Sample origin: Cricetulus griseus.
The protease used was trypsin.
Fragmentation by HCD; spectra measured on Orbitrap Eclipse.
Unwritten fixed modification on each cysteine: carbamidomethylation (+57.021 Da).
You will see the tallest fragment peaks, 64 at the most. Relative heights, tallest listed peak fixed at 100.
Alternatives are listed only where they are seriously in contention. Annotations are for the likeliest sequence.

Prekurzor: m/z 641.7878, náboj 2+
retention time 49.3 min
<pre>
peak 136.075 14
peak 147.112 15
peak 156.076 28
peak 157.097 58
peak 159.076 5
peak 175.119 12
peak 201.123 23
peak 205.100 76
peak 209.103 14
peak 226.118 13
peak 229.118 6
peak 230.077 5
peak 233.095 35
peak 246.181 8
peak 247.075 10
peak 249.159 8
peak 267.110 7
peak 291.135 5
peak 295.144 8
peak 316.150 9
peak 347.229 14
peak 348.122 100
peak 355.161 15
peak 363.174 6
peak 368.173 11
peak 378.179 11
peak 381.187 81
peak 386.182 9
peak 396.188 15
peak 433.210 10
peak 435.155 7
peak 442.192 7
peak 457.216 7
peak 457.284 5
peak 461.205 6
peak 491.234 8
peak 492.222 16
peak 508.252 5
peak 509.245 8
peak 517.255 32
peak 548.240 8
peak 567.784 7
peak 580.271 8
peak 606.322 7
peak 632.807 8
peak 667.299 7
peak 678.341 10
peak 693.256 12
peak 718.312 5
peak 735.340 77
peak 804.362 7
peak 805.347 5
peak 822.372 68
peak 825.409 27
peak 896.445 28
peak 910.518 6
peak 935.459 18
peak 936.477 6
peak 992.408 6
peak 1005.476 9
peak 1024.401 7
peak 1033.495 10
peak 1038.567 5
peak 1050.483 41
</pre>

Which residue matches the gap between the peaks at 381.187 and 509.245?
The match is glutamine (Q): gap 128.058, residue mass 128.059.

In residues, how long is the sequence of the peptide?
11 residues long.

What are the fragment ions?
156.076 -> y1 | 381.187 -> y3 | 509.245 -> y4 | 735.340 -> y6 | 368.173 -> y6(2+) | 822.372 -> y7 | 935.459 -> y8 | 1050.483 -> y9 | 233.095 -> b2 | 348.122 -> b3 | 461.205 -> b4 | 548.240 -> b5 | 267.110 -> y2-NH3 | 363.174 -> y3-H2O | 491.234 -> y4-H2O | 492.222 -> y4-NH3 | 718.312 -> y6-NH3 | 804.362 -> y7-H2O | 805.347 -> y7-NH3 | 205.100 -> a2 | 433.210 -> a4 | 201.123 -> IS internal | 226.118 -> QP internal | 229.118 -> DI internal | 247.075 -> MD internal | 316.150 -> DIS internal | 355.161 -> PEQ internal | 442.192 -> SPEQ internal | 580.271 -> PEQPQ internal

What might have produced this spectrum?
TMDISPEQPQH
Confidence in the match: 99%

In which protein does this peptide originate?
SEC23-interacting protein isoform X1 (Sec23ip, A0A8C2MIY7), residues 986 to 996 (not unique: other genes encoding it, 2).